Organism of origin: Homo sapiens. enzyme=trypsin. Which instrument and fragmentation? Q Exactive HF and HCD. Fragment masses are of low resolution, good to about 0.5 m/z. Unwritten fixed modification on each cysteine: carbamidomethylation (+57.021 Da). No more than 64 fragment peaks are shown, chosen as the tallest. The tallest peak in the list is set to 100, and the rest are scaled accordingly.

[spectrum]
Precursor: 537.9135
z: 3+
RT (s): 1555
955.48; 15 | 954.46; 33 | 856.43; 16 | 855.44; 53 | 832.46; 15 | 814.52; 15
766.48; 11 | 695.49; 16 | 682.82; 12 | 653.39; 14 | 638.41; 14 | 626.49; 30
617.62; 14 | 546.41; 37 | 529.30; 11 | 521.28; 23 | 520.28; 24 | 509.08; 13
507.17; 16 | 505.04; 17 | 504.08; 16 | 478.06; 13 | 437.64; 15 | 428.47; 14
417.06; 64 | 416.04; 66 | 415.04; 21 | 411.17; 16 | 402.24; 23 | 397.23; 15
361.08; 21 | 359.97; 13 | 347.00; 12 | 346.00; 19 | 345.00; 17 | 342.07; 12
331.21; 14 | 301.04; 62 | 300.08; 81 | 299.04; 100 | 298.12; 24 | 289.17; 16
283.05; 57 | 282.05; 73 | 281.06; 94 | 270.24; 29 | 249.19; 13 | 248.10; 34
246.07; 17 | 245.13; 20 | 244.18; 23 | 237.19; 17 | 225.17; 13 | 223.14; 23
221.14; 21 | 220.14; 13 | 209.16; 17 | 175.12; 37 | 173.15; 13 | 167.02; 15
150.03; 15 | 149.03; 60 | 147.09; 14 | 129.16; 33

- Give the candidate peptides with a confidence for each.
  SCICHVCGVHLNR, firm, 99%

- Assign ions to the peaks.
  m/z 175.12: y1
m/z 289.17: y2
m/z 402.24: y3
m/z 270.24: y4^2
m/z 638.41: y5
m/z 695.49: y6
m/z 855.44: y7
m/z 428.47: y7^2
m/z 954.46: y8
m/z 478.06: y8^2
m/z 546.41: y9^2
m/z 626.49: y10^2
m/z 682.82: y11^2
m/z 248.10: b2
m/z 361.08: b3
m/z 653.39: b11-H2O^2
m/z 220.14: a2
m/z 856.43: y7 13C
m/z 955.48: y8 13C

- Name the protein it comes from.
  Ubiquitin carboxyl-terminal hydrolase 22 (USP22, Q9UPT9), residues 60 to 72.

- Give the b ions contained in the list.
  b2 and b3.